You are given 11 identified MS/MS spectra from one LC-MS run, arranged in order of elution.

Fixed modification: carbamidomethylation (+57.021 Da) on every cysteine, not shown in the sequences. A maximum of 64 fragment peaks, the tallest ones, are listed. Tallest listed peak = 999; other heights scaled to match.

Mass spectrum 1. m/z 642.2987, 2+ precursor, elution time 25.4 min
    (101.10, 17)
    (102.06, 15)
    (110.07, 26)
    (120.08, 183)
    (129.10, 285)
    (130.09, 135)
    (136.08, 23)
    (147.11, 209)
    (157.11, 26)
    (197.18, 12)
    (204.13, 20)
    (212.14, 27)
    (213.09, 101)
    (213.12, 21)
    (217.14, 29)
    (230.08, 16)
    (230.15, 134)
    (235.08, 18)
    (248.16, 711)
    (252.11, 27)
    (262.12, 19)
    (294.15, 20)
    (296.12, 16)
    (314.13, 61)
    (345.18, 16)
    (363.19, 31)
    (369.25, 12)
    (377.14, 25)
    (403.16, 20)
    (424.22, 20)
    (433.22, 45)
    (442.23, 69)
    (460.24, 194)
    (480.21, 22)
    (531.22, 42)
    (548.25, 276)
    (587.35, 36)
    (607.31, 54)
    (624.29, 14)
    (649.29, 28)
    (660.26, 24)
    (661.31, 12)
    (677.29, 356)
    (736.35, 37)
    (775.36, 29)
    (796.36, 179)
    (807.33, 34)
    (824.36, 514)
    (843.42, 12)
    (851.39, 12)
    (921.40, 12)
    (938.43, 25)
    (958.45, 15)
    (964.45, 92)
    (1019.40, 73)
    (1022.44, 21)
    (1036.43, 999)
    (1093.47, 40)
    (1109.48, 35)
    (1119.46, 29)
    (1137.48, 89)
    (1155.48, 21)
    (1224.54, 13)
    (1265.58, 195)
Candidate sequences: {"RFEDEFPDTK": "99%"}
Peaks accounted for: 102.06 immonium E, 120.08 immonium F, 129.10 y(1)-H2O, 130.09 y(1)-NH3, 147.11 y(1), 213.09 int. PD, 230.15 y(2)-H2O, 248.16 y(2), 296.12 int. PDT-H2O, 314.13 int. PDT, 345.18 y(3)-H2O, 363.19 y(3), 433.22 b(3), 442.23 y(4)-H2O, 460.24 y(4), 531.22 b(4)-NH3, 548.25 b(4), 607.31 y(5), 649.29 a(5), 660.26 b(5)-NH3, 677.29 b(5), 736.35 y(6), 796.36 a(6), 807.33 b(6)-NH3, 824.36 b(6), 921.40 b(7), 1019.40 b(8)-NH3, 1036.43 b(8), 1109.48 y(9)-H2O, 1137.48 b(9)

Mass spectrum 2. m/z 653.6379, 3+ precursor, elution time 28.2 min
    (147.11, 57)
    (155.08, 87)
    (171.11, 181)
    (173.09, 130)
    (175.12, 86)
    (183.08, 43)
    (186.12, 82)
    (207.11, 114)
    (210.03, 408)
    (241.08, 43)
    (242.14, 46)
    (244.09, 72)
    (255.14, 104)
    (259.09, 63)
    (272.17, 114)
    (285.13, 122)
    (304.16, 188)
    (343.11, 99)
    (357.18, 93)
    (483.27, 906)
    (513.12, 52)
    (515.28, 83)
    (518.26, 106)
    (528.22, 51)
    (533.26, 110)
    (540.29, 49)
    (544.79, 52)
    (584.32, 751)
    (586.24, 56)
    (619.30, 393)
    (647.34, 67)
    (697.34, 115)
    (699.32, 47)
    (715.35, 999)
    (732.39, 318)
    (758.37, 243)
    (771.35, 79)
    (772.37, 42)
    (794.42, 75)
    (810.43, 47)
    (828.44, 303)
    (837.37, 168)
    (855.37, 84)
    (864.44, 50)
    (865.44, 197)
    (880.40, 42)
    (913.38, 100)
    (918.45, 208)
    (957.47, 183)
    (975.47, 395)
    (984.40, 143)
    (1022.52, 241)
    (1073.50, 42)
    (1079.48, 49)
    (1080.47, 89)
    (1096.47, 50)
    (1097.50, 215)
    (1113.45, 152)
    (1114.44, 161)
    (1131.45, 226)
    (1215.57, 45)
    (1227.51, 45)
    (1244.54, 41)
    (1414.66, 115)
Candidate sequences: {"EACGKPTEEELMTPNPR": "99%"}
Peaks accounted for: 173.09 a(2), 175.12 y(1), 183.08 b(2)-H2O, 186.12 int. GK, 241.08 int. EE-H2O, 242.14 y(4)(2+), 255.14 y(2)-NH3, 259.09 int. EE, 272.17 y(2), 343.11 b(3)-H2O, 483.27 y(4), 528.22 b(5)-H2O, 584.32 y(5), 586.24 int. PTEEE, 697.34 y(6)-H2O, 699.32 int. PTEEEL, 715.35 y(6), 810.43 y(7)-H2O, 828.44 y(7), 855.37 b(8)-H2O, 957.47 y(8), 984.40 b(9)-H2O, 1113.45 b(10)-H2O, 1114.44 b(10)-NH3, 1131.45 b(10), 1215.57 y(10), 1227.51 b(11)-NH3, 1244.54 b(11)

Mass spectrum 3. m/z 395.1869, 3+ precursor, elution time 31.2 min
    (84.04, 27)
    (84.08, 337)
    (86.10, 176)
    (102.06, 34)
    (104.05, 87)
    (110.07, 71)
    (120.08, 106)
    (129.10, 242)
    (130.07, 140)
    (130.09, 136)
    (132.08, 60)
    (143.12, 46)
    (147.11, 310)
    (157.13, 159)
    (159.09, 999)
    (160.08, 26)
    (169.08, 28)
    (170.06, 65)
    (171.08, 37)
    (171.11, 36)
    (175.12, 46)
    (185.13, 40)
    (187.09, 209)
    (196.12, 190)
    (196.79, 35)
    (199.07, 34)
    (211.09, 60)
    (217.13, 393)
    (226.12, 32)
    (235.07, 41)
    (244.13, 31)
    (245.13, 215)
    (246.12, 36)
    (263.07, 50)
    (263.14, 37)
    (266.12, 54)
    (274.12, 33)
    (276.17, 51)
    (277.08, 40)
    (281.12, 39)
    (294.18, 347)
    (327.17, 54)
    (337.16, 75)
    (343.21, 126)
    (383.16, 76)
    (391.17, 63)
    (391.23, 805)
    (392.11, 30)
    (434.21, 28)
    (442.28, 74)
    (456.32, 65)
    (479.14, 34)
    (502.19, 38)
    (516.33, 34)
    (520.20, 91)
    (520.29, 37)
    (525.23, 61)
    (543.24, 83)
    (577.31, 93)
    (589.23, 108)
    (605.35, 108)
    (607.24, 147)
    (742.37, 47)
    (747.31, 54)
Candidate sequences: {"KDM(ox)ESWPFK": "99%"}
Peaks accounted for: 84.04 immonium E-H2O, 84.08 immonium K-NH3, 102.06 immonium E, 104.05 immonium M, 120.08 immonium F, 129.10 y(1)-H2O, 130.09 y(1)-NH3, 147.11 y(1), 159.09 immonium W, 196.12 y(3)(2+), 217.13 int. PF-CO, 226.12 b(2)-H2O, 235.07 int. DM(ox)-CO, 244.13 b(2), 245.13 int. PF, 246.12 int. SW-CO, 263.07 int. DM(ox), 274.12 int. SW, 276.17 y(2)-H2O, 277.08 int. M(ox)E, 294.18 y(2), 327.17 b(3)-CH4SO, 391.17 b(3), 391.23 y(3), 392.11 int. DM(ox)E, 479.14 int. DM(ox)ES, 502.19 b(4)-H2O, 520.20 b(4), 543.24 b(5)-CH4SO, 577.31 y(4), 589.23 b(5)-H2O, 607.24 b(5)

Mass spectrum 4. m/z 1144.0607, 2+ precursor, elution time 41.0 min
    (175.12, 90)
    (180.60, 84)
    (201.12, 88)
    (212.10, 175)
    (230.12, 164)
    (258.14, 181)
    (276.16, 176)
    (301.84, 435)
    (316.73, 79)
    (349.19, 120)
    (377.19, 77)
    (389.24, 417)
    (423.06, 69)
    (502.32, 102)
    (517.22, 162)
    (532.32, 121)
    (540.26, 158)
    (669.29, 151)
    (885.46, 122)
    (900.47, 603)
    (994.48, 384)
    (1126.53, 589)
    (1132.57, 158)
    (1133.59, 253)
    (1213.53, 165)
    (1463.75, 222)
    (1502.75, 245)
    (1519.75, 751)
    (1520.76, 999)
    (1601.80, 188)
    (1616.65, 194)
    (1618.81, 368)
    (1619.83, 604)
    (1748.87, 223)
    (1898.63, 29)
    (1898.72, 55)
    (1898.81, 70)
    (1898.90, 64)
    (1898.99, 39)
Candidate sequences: {"ASAFYEVGSDKTGEQNTIIEK": "90%"}
Peaks accounted for: 212.10 b(3)-H2O, 230.12 b(3), 258.14 y(2)-H2O, 276.16 y(2), 349.19 a(4), 377.19 b(4), 389.24 y(3), 502.32 y(4), 669.29 b(6), 1132.57 y(10), 1502.75 y(14)-NH3, 1519.75 y(14), 1520.76 y(14) iso1, 1601.80 y(15)-NH3, 1618.81 y(15), 1619.83 y(15) iso1, 1898.90 b(18)

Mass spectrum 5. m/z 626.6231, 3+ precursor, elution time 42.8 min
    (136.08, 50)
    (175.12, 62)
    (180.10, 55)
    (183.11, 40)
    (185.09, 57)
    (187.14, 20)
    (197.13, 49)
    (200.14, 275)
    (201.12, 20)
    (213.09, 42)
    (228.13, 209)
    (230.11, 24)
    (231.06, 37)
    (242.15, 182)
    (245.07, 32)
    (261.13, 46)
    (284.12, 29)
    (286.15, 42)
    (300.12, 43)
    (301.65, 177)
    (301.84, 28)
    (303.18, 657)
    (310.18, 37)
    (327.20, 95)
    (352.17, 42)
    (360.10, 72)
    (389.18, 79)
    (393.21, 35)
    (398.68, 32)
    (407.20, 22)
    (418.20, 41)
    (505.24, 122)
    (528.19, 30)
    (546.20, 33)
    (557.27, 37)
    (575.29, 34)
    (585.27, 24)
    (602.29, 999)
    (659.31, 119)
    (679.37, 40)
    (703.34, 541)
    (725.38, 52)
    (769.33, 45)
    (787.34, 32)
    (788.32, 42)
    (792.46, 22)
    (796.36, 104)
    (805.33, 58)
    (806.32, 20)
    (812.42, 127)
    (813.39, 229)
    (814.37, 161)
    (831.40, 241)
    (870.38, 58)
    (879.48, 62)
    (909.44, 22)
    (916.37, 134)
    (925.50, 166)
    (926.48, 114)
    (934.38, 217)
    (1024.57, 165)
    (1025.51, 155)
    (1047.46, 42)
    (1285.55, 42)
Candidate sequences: {"GALM(ox)SVDDELQTPSDQR": "99%"}
Peaks accounted for: 175.12 y(1), 185.09 int. PS, 230.11 int. QT, 231.06 int. DD, 242.15 b(3), 245.07 int. DE, 261.13 int. LM(ox), 286.15 y(2)-NH3, 300.12 int. PSD, 301.65 y(5)(2+), 303.18 y(2), 352.17 y(6)(2+), 360.10 int. DDE, 389.18 b(4), 407.20 y(7)-H2O(2+), 418.20 y(3), 505.24 y(4), 557.27 b(6)-H2O, 575.29 b(6), 585.27 y(5)-NH3, 602.29 y(5), 703.34 y(6), 787.34 b(8)-H2O, 805.33 b(8), 813.39 y(7)-H2O, 814.37 y(7)-NH3, 831.40 y(7), 870.38 b(9)-CH4SO, 916.37 b(9)-H2O, 934.38 b(9), 1047.46 b(10), 1285.55 y(11)-H2O
Probably mixed in: NIVLSGGSTLYK/2 at m/z 626.35, with 228.13 b(2), 310.18 y(2), 327.20 b(3), 725.38 y(7), 812.42 y(8), 925.50 y(9), 1024.57 y(10)

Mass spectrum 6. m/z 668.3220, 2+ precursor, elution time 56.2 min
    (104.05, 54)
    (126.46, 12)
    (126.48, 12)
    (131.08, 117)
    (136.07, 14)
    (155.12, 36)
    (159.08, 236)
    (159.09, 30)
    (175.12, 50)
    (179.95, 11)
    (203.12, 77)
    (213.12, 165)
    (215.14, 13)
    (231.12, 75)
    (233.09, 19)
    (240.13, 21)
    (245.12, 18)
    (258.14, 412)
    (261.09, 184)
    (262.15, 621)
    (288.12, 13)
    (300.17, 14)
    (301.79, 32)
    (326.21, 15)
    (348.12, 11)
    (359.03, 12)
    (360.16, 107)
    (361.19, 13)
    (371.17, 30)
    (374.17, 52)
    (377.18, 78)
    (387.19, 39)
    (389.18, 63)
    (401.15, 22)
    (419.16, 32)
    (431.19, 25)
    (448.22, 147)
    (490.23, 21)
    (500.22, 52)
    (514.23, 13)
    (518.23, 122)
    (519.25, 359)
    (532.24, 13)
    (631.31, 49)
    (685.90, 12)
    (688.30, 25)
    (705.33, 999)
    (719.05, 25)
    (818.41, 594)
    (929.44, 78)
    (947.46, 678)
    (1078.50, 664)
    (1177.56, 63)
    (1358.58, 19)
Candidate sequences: {"SAVMEIWAADSR": "99%"}
Peaks accounted for: 104.05 immonium M, 131.08 a(2), 159.08 b(2), 159.09 immonium W, 175.12 y(1), 203.12 int. VM-CO, 231.12 int. VM, 233.09 int. ME-CO, 240.13 b(3)-H2O, 245.12 y(2)-NH3, 258.14 b(3), 261.09 int. ME, 262.15 y(2), 300.17 int. IW, 360.16 int. VME, 371.17 b(4)-H2O, 374.17 int. MEI, 377.18 y(3), 389.18 b(4), 431.19 int. AVME, 448.22 y(4), 490.23 a(5), 500.22 b(5)-H2O, 518.23 b(5), 519.25 y(5), 631.31 b(6), 688.30 y(6)-NH3, 705.33 y(6), 818.41 y(7), 929.44 y(8)-H2O, 947.46 y(8), 1078.50 y(9), 1177.56 y(10)

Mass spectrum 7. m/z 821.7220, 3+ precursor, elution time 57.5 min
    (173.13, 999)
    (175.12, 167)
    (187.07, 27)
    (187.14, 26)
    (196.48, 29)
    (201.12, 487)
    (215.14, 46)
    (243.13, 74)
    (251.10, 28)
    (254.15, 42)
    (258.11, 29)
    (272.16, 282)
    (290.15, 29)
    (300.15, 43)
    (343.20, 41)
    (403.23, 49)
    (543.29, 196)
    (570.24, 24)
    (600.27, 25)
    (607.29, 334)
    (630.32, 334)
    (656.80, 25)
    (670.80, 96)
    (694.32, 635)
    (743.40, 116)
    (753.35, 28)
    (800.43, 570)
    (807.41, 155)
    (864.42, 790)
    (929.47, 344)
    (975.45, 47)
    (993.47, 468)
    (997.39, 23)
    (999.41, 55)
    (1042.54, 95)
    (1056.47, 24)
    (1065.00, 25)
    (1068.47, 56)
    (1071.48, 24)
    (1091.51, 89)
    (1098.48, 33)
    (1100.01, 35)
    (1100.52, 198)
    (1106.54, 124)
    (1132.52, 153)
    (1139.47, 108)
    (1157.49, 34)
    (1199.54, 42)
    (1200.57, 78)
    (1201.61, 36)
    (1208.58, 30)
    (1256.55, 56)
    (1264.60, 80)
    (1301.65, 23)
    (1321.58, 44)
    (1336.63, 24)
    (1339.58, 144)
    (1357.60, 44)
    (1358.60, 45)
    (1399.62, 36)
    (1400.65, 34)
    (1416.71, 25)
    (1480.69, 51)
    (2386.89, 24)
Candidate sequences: {"SIAADELM(ox)HNTGTLEGLSGM(ox)LDR": "99%"}
Peaks accounted for: 173.13 a(2), 175.12 y(1), 187.07 int. AD, 187.14 int. TL-CO, 201.12 b(2), 215.14 int. TL, 243.13 int. EL, 254.15 b(3)-H2O, 258.11 int. AAD, 272.16 b(3), 290.15 y(2), 300.15 int. LEG, 343.20 b(4), 403.23 y(3), 543.29 y(5)-CH4SO, 600.27 b(11)(2+), 607.29 y(5), 630.32 y(6)-CH4SO, 694.32 y(6), 743.40 y(7)-CH4SO, 800.43 y(8)-CH4SO, 807.41 y(7), 864.42 y(8), 929.47 y(9)-CH4SO, 975.45 y(9)-H2O, 993.47 y(9), 1098.48 b(10), 1199.54 b(11), 1256.55 b(12), 1357.60 b(13), 1358.60 b(13) iso1

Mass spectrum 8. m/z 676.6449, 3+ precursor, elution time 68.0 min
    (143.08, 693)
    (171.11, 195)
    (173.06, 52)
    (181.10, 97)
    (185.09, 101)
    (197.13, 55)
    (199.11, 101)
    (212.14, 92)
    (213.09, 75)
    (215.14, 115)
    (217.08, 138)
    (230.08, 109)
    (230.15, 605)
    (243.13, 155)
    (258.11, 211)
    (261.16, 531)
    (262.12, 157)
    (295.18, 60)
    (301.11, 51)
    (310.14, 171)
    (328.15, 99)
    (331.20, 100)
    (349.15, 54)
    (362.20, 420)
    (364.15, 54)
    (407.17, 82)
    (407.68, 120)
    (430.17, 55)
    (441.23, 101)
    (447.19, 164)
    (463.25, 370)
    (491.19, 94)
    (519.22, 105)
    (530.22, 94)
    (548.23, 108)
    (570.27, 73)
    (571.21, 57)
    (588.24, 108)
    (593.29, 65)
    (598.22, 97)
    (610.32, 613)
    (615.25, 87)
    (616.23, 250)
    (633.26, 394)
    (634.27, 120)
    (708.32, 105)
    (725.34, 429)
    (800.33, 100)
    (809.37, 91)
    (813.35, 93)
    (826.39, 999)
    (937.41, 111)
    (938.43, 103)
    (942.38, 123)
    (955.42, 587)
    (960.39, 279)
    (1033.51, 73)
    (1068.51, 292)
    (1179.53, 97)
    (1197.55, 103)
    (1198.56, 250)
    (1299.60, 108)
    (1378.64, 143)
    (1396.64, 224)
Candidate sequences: {"AADGGFNPTELETDFTTKN": "99%"}
Peaks accounted for: 143.08 b(2), 171.11 int. PT-CO, 173.06 int. DG, 181.10 int. PT-H2O, 199.11 int. PT, 212.14 int. TK-H2O, 215.14 int. EL-CO, 217.08 int. TD, 230.08 int. DGG, 230.15 int. TK, 243.13 int. EL, 258.11 b(3), 261.16 y(2), 262.12 int. FN, 301.11 int. ADGG, 310.14 int. PTE-H2O, 328.15 int. PTE, 331.20 int. TTK, 362.20 y(3), 441.23 int. PTEL, 463.25 y(4), 519.22 b(6), 593.29 y(5)-NH3, 610.32 y(5), 615.25 b(7)-H2O, 616.23 b(7)-NH3, 633.26 b(7), 708.32 y(6)-NH3, 725.34 y(6), 809.37 y(7)-NH3, 813.35 b(9)-H2O, 826.39 y(7), 937.41 y(8)-H2O, 942.38 b(10)-H2O, 955.42 y(8), 960.39 b(10), 1068.51 y(9), 1179.53 y(10)-H2O, 1197.55 y(10), 1378.64 y(12)-NH3

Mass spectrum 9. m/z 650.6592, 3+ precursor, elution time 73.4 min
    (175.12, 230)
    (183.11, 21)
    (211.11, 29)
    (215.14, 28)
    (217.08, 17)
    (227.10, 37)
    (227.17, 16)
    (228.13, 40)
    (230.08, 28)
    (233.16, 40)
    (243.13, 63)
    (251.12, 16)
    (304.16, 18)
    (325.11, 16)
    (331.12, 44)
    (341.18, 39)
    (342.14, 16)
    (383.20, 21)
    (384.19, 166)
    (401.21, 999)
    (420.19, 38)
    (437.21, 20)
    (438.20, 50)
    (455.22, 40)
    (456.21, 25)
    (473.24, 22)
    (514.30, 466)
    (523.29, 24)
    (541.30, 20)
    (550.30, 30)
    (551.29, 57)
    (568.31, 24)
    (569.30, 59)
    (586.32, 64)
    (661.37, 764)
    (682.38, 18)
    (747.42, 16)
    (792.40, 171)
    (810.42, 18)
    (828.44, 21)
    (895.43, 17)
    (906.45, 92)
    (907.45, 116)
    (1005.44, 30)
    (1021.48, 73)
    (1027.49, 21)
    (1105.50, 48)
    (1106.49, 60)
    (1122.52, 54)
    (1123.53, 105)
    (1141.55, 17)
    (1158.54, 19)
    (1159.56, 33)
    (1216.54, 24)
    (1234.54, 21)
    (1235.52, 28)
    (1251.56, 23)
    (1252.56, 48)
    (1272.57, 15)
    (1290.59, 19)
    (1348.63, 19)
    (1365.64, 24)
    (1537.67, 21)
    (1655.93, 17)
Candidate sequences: {"LNGSTILETDNMFIPER": "99%"}
Peaks accounted for: 175.12 y(1), 211.11 b(2)-NH3, 215.14 int. TI, 217.08 int. TD, 227.10 int. PE, 227.17 int. IL, 228.13 b(2), 230.08 int. DN, 243.13 int. LE, 304.16 y(2), 331.12 int. TDN, 383.20 y(3)-H2O, 384.19 y(3)-NH3, 401.21 y(3), 455.22 b(5)-H2O, 456.21 b(5)-NH3, 473.24 b(5), 514.30 y(4), 568.31 b(6)-H2O, 569.30 b(6)-NH3, 586.32 b(6), 661.37 y(5), 682.38 b(7)-NH3, 792.40 y(6), 828.44 b(8), 906.45 y(7), 1021.48 y(8), 1027.49 b(10)-NH3, 1105.50 y(9)-NH3, 1122.52 y(9), 1234.54 y(10)-NH3, 1251.56 y(10), 1272.57 b(12)-NH3

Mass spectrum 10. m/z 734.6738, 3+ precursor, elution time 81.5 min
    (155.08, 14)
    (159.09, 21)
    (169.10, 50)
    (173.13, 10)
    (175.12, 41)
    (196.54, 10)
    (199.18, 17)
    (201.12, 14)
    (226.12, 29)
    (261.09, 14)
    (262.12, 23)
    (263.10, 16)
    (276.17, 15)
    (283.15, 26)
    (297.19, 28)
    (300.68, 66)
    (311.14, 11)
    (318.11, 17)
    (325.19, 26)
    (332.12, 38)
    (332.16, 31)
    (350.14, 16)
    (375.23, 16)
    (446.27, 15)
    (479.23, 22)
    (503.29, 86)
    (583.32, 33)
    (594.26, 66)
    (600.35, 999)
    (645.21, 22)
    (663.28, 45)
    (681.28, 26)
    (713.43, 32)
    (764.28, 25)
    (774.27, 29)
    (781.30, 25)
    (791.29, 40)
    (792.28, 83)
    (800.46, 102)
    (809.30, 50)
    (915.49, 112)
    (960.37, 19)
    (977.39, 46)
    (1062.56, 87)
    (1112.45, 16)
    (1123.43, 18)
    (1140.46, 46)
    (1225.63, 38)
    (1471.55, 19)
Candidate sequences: {"FNSGCGWPAYFDSIPGAVTR": "99%"}
Peaks accounted for: 159.09 immonium W, 169.10 int. PA, 173.13 int. SI-CO, 175.12 y(1), 201.12 int. SI, 226.12 int. PGA, 262.12 b(2), 263.10 int. FD, 276.17 y(2), 283.15 int. YF-CO, 300.68 y(6)(2+), 311.14 int. YF, 325.19 int. PGAV, 332.12 b(3)-NH3, 332.16 int. PAY, 350.14 int. FDS, 375.23 y(3), 446.27 y(4), 479.23 int. PAYF, 503.29 y(5), 583.32 y(6)-NH3, 594.26 int. PAYFD, 600.35 y(6), 713.43 y(7), 781.30 a(7), 791.29 b(7)-H2O, 792.28 b(7)-NH3, 800.46 y(8), 809.30 b(7), 915.49 y(9), 960.37 b(9)-NH3, 977.39 b(9), 1062.56 y(10), 1123.43 b(10)-NH3, 1140.46 b(10), 1225.63 y(11)

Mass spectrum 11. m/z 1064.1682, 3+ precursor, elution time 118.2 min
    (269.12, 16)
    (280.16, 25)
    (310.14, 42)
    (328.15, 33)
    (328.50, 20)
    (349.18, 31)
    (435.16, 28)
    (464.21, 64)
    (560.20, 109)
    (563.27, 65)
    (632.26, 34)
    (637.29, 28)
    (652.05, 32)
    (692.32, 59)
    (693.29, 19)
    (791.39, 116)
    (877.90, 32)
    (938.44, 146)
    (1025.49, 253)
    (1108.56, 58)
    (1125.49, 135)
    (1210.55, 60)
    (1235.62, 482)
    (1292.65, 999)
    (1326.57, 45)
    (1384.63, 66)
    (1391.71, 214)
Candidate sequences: {"AEPGNYNFGFIDPTEFVGPISFVEVDSSR": "90%"}
Peaks accounted for: 310.14 int. PTE-H2O, 328.15 int. PTE, 349.18 y(3), 464.21 y(4), 563.27 y(5), 632.26 b(6), 692.32 y(6), 693.29 int. PGNYNF, 791.39 y(7), 938.44 y(8), 1025.49 y(9), 1210.55 b(11), 1235.62 y(11), 1292.65 y(12), 1391.71 y(13)

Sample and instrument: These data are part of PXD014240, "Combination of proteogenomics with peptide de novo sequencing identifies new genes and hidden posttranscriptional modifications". Species: Sordaria macrospora. Sample details: strain: R19027 (wild type); genotype: wild type; genome: PRJNA391581; material: mycelium; time: 7 days; medium: BMM liquid medium; method: trypsin digestion, pH 8. Proteins were cut into peptides with trypsin.